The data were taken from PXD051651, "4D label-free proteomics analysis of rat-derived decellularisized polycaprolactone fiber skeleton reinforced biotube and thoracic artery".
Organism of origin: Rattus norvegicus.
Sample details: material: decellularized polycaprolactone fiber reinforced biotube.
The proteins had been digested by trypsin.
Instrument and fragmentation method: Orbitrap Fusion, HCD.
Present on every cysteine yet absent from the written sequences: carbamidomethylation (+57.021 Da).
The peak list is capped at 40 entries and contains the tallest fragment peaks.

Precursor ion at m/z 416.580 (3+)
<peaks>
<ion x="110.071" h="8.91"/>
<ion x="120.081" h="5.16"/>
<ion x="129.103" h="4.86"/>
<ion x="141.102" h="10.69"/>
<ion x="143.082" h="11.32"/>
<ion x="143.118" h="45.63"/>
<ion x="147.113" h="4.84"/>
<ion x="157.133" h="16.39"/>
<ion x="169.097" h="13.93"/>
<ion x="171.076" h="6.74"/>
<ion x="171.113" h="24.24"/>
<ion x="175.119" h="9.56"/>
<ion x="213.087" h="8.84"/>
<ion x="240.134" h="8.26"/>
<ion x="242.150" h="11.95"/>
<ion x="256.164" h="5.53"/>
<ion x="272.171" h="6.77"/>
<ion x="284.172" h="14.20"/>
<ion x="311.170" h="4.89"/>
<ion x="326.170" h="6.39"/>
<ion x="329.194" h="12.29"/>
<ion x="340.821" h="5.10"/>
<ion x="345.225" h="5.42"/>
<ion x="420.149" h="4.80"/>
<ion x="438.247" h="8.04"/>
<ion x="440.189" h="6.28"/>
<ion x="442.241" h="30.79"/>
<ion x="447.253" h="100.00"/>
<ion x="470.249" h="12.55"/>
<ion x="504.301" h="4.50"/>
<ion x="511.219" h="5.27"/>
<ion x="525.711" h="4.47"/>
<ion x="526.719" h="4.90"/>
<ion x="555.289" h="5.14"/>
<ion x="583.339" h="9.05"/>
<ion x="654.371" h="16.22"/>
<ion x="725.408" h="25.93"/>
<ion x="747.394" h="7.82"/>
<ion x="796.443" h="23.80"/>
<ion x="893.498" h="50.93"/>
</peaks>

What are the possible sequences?
VAALPAAALWHK (confident, 99%)

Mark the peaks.
110.071 Imm-H; 129.103 y1-H2O; 141.102 internal PA-CO; 143.082 internal AA; 143.118 a2; 147.113 y1; 169.097 internal PA; 171.113 b2; 240.134 internal PAA; 242.150 b3; 256.164 internal AAL; 284.172 y2; 311.170 internal PAAA; 447.253 y8^2+; 470.249 y3; 583.339 y4; 654.371 y5; 725.408 y6; 796.443 y7; 893.498 y8

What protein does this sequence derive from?
Antigen peptide transporter 1 (Tap1, P36370), residues 122 to 133; the same sequence is also encoded elsewhere (other genes: 1).

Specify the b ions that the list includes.
b2 and b3.

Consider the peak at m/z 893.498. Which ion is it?
The peak at m/z 893.498 is y8: the last 8 residues (PAAALWHK), charge 1+.